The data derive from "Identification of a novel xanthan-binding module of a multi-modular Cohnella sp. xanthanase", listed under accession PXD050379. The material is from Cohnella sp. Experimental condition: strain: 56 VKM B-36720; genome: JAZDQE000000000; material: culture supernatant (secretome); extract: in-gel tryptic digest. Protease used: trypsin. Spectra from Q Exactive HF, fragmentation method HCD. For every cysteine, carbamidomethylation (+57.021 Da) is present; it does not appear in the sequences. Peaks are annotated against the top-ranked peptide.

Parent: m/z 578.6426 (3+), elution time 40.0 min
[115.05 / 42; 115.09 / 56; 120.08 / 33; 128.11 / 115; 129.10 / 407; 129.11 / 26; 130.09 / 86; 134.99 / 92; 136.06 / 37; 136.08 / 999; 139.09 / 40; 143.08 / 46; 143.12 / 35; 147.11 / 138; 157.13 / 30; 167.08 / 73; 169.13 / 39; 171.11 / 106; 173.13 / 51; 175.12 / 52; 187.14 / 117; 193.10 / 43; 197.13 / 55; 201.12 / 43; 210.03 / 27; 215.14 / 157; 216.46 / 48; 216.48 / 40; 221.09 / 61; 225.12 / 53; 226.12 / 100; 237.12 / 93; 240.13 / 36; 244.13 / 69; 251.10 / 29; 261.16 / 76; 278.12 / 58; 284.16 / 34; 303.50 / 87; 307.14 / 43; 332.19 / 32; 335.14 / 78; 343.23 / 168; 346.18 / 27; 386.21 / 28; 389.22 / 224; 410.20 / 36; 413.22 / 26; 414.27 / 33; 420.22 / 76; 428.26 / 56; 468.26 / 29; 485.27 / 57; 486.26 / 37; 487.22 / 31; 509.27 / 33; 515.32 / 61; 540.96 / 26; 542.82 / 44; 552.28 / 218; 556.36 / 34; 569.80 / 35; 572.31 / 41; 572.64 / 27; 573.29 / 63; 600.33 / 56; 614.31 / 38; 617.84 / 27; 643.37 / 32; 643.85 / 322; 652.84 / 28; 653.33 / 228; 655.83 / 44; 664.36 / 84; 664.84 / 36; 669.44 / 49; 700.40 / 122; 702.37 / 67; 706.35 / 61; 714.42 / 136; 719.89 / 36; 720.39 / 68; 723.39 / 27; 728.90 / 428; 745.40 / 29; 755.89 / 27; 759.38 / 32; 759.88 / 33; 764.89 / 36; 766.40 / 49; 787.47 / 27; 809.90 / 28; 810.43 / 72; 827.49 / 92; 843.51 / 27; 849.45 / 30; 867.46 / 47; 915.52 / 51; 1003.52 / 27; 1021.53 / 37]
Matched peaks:
imm. Y	136.08
y(14)^2	728.90
y(1)-H2O	129.10
y(12)^2	643.85
y(3)	343.23
y(1)	147.11
y(7)	714.42
y(13)^2	700.40
y(8)	827.49
y(1)-NH3	130.09
b(4)	335.14
y(15)^2	810.43
y(14)-NH3^2	720.39
y(5)	515.32
b(3)	278.12
y(11)^2	600.33
prec^2	867.46
y(10)^2	542.82
a(4)	307.14
b(2)	115.05
y(14)-H2O^2	719.89
y(4)	414.27
y(6)	643.37
prec-H2O^3	572.64
Ranking:
- GGYGLSDEKIAQTAPVK (99%)
Cleavages seen: 13 of 16
Observed mass: 1732.906 Da
Residues the ladder does not order: E8-K9, P15-V16